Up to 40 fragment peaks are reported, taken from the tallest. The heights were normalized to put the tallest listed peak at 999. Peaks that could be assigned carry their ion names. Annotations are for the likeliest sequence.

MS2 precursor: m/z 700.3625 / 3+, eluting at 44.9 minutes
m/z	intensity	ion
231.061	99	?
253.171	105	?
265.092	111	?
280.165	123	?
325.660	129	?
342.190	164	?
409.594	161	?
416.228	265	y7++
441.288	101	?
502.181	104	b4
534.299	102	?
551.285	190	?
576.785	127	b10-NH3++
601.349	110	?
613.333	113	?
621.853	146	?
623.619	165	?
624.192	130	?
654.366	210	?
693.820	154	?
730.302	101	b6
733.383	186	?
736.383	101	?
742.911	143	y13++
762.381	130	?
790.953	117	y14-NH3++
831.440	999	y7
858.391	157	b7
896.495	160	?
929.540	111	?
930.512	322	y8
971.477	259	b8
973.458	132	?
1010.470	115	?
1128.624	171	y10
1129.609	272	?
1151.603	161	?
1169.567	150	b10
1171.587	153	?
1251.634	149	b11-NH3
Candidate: C[+57.0215]N[-17.0265]LMLDKIPTVPMAQEKK
Confidence: very low, 35%
Neutral mass: 2098.066 Da

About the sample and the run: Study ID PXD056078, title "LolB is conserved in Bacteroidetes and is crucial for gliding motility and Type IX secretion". The biological material was derived from Flavobacterium johnsoniae. Digestion of the proteins employed trypsin. Mass spectrometer used: timsTOF Pro.